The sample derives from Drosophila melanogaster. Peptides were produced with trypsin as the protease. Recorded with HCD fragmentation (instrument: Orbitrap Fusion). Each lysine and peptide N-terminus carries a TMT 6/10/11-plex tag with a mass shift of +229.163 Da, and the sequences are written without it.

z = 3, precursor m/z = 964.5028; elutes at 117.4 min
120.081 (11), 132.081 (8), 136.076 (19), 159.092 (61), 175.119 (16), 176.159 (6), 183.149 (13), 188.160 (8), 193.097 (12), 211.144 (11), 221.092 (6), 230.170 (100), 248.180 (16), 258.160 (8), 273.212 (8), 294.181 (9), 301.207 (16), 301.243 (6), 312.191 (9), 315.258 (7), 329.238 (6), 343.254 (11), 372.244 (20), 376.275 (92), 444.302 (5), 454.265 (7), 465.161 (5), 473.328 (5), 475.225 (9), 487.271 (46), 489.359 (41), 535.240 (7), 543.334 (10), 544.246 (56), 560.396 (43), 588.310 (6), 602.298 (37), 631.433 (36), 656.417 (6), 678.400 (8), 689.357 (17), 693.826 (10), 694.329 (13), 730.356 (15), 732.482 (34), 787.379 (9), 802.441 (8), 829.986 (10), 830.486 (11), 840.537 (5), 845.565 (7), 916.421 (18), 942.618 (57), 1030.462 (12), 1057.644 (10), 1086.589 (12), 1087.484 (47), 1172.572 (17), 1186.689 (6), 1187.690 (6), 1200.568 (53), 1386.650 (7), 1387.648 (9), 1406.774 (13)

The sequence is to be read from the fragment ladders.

A precursor at m/z 964.5028 with charge 3+ means a neutral mass of 2890.487 Da.

The y series is read from the C-terminus and starts from water plus a proton (19.018):
y1 376.275: +357.257 = K(+229.16)
y2 489.359: +113.084 = L/I
y3 560.396: +71.037 = A
y4 631.433: +71.037 = A
y5 732.482: +101.049 = T
y6 845.565: +113.083 = L/I
y7 942.618: +97.053 = P
y8 1057.644: +115.026 = D
y9 1186.689: +129.045 = E
y11 1406.774: +220.085 = a gap that fits G + Y (order open)
Whole peptide (MH+) minus the last y ion: 1484.72 = a stretch that the mass alone does not identify

From the N-terminus, the b series, with one proton (1.007) as its origin:
b1 301.207: +300.200 = A with the terminal +229.16
b2 372.244: +71.037 = A
b3 487.271: +115.027 = D
b4 602.298: +115.027 = D
b5 730.356: +128.058 = Q
b6 787.379: +57.023 = G
b7 916.421: +129.042 = E
b8 1030.462: +114.041 = N
b9 1087.484: +57.022 = G
b10 1200.568: +113.084 = L/I
b11 1386.650: +186.082 = W

Between the cleavages of b 1386.650 and y 1406.774, by the precursor mass: 99.08 = V

Putting the steps together: AADDQGENGLWV[gap 220.085]EDPLTAALK. This is not a full sequence. L = Leu or Ile.

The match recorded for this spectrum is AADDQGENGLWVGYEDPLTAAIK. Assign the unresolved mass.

The gap of 220.085 is GY, calculated 220.085.
The peptide's calculated mass is 2890.475 Da.

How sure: 99%
Matched peaks: 136.076 immonium Y; 159.092 immonium W; 183.149 internal PL-CO; 193.097 internal GY-CO; 211.144 internal PL; 221.092 internal GY; 230.170 tag ion; 273.212 a(1); 294.181 internal PLT-H2O; 301.207 b(1); 312.191 internal PLT; 372.244 b(2); 376.275 y(1); 454.265 internal PLTAA; 465.161 internal GYED; 487.271 b(3); 489.359 y(2); 560.396 y(3); 602.298 b(4); 631.433 y(4); 730.356 b(5); 732.482 y(5); 787.379 b(6); 845.565 y(6); 916.421 b(7); 942.618 y(7); 1030.462 b(8); 1057.644 y(8); 1087.484 b(9); 1172.572 a(10); 1186.689 y(9); 1187.690 y(9) M+1; 1200.568 b(10); 1386.650 b(11); 1387.648 b(11) M+1; 1406.774 y(11)